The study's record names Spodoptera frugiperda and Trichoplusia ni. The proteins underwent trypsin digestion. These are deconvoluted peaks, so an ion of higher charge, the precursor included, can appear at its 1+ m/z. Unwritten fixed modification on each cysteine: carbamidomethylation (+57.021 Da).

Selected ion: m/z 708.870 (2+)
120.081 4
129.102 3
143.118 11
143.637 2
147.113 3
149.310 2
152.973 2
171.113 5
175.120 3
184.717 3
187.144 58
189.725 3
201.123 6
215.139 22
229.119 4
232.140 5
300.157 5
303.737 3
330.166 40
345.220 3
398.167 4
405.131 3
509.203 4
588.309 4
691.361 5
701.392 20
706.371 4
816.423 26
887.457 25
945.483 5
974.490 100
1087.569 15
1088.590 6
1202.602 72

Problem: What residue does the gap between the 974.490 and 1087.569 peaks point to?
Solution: The residue matching the gap of 113.079 is leucine or isoleucine (L/I), residue mass 113.084.

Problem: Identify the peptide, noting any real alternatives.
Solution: TLDISADLNELGR (confident)

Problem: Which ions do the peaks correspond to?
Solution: y1 = 175.120; y2 = 232.140; y3 = 345.220; y5 = 588.309; y6 = 701.392; y7 = 816.423; y8 = 887.457; y9 = 974.490; y10 = 1087.569; y11 = 1202.602; b2 = 215.139; b3 = 330.166; a2 = 187.144; int(LG-28) = 143.118; int(LG) = 171.113; int(IS) = 201.123; int(LD) = 229.119; int(ADL) = 300.157

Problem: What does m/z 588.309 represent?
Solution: The signal at m/z 588.309 is annotated y5: the last 5 residues (NELGR), charge 1+.